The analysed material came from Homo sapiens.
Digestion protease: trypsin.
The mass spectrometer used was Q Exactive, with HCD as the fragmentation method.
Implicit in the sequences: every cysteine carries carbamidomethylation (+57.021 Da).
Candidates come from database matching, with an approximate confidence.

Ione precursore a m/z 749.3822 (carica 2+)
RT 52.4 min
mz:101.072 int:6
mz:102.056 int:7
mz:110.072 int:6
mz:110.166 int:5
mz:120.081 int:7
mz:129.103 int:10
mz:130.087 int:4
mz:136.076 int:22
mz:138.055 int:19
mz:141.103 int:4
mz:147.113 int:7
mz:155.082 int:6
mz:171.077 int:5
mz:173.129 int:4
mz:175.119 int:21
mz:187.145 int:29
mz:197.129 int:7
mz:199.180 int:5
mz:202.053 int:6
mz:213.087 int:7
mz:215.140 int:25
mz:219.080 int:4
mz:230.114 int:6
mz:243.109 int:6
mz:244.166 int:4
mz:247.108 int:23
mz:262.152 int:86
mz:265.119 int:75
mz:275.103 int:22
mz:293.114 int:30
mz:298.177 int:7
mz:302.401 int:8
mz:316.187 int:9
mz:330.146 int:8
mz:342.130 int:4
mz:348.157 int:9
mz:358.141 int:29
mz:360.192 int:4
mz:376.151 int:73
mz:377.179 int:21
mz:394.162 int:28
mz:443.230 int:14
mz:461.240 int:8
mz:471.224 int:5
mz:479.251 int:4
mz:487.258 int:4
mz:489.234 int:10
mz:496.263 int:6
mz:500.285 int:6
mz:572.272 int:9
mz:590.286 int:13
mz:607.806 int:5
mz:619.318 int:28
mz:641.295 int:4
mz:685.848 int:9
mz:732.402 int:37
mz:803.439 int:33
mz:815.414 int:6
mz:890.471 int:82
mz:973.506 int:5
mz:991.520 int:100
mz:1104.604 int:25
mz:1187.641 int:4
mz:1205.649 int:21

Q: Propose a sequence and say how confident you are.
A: {"EYTLTSALK(+114.04)DSR": "99%"}

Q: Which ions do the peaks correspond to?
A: [(991.520, "y8"), (262.152, "y2"), (890.471, "y7"), (265.119, "a2"), (376.151, "b3-H2O"), (732.402, "y5"), (803.439, "y6"), (293.114, "b2"), (187.145, "internal TL-CO"), (619.318, "y4"), (394.162, "b3"), (215.140, "internal TL"), (1104.604, "y9"), (275.103, "b2-H2O"), (136.076, "immonium Y"), (175.119, "y1"), (1205.649, "y10"), (377.179, "y3"), (590.286, "b5-H2O"), (489.234, "b4-H2O"), (316.187, "internal TLT"), (298.177, "internal TLT-H2O"), (102.056, "a1"), (197.129, "internal TL-H2O"), (496.263, "y8^2"), (973.506, "y8-H2O"), (1187.641, "y10-H2O"), (479.251, "internal YTLT"), (487.258, "y8-H2O^2")]

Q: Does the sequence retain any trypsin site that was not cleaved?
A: Zero missed sites.